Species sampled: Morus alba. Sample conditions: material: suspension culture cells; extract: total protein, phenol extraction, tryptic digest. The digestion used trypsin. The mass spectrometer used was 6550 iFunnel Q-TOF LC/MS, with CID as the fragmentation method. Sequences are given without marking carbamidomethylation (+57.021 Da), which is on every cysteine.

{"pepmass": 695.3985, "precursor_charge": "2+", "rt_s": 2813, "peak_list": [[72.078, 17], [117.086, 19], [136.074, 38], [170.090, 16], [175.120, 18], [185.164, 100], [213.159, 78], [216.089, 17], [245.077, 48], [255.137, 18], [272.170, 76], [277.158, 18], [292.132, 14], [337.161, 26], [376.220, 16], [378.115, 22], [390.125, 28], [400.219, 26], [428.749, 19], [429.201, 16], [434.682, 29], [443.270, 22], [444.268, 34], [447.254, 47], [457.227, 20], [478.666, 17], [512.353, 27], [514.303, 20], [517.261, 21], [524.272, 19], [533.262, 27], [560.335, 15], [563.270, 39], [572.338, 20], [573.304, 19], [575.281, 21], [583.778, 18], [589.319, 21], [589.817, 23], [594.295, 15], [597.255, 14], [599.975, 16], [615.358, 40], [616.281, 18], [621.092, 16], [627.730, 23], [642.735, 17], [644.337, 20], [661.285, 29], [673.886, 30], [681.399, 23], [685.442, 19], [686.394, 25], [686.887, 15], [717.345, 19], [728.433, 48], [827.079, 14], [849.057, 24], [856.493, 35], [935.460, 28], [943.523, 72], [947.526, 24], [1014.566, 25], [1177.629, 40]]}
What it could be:
1. VIYASQLTAK(carb)PR (45%)
2. VIYASQITAK(carb)PR (45%)
Mass alone cannot separate the I and L versions.
Measured neutral mass: 1388.782 Da
Assignments, assuming the first:
m/z 72.078: imm. V
m/z 136.074: imm. Y
m/z 175.120: y1
m/z 185.164: a2
m/z 213.159: b2
m/z 272.170: y2
m/z 376.220: b3
m/z 400.219: int ASQL
m/z 428.749: y7^2
m/z 443.270: y3
m/z 447.254: b4
m/z 514.303: y4
m/z 589.319: y10^2
m/z 589.817: y10^2 isotope
m/z 615.358: y5
m/z 644.337: b6-H2O
m/z 686.394: precursor-H2O^2
m/z 686.887: precursor-NH3^2
m/z 728.433: y6
m/z 856.493: y7
m/z 943.523: y8
m/z 947.526: b9
m/z 1014.566: y9
m/z 1177.629: y10